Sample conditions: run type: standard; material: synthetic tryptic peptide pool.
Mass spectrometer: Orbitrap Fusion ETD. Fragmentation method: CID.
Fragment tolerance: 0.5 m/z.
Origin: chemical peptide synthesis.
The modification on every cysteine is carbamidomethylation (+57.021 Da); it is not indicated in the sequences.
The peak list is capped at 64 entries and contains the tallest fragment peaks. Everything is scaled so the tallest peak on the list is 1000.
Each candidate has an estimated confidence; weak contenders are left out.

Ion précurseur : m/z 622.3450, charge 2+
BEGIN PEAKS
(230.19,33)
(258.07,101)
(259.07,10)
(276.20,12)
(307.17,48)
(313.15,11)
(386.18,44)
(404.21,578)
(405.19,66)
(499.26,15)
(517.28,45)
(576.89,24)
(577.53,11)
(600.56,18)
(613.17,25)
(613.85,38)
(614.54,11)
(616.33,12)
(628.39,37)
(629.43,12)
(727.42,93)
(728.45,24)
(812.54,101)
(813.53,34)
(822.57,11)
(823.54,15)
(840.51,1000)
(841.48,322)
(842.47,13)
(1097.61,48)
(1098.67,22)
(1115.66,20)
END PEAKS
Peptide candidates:
1) RTQIEVIPCK [firm, 99%]
PTMs: only the fixed ones; Elemental formula: C53H94N16O16S; Precursor mass error: +0.0 ppm; Share of listed intensity explained: 88%; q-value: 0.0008; Measured neutral mass: 1242.675 Da; Stretches of unproven order: R1-T2, Q3-E5
Annotated peaks:
  230.19 a2
  258.07 b2
  307.17 y2
  404.21 y3
  405.19 y3+i
  517.28 y4
  628.39 b5
  629.43 b5+i
  727.42 b6
  812.54 a7
  840.51 b7
  841.48 b7+i
  1097.61 b9
  1098.67 b9+i